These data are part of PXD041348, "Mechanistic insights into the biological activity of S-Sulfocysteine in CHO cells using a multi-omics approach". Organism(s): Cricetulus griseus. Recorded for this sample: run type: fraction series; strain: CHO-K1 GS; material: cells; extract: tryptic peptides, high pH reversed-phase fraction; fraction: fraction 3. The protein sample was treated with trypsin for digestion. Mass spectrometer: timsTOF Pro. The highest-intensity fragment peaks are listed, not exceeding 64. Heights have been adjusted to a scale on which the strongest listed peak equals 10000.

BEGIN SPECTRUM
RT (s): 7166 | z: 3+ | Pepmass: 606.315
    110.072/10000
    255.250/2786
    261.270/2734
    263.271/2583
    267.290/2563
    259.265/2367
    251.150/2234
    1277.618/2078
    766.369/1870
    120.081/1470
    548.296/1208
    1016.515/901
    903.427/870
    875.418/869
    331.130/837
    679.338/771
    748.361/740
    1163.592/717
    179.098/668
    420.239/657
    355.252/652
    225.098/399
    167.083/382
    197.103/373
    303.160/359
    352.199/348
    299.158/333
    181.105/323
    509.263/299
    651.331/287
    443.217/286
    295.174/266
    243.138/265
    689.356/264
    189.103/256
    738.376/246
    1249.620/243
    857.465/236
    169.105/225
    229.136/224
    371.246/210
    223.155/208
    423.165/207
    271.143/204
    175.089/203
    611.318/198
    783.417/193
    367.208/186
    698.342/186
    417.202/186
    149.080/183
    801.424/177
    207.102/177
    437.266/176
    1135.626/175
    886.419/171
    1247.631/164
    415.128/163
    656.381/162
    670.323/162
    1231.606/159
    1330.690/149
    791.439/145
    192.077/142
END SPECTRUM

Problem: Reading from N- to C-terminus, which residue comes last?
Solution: Leucine or isoleucine, i.e. L/I.

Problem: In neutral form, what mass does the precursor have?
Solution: Subtract 1.00728 from the m/z and multiply the result by 3: 1815.923 Da.

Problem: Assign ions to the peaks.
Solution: y7 at 801.42, b1 +(tmtpro)-D at 420.24, b2 +Q at 548.30, b3 +M at 679.34, b4 +S at 766.37, b5 +H at 903.43, b6 +L at 1016.52, b7 +F at 1163.59, b8 +N at 1277.62, y3-H2O at 352.20, y7-H2O at 783.42, b4-H2O at 748.36, b5-H2O^2+ at 443.22, a4 at 738.38, a8 at 1249.62, int. SH-CO at 197.10, int. HL-CO at 223.16, int. SH at 225.10, int. HL at 251.15, imm(H) at 110.07, imm(F) at 120.08

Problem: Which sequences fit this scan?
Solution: (tmtpro)-DQMSHLFNVAHTL (firm)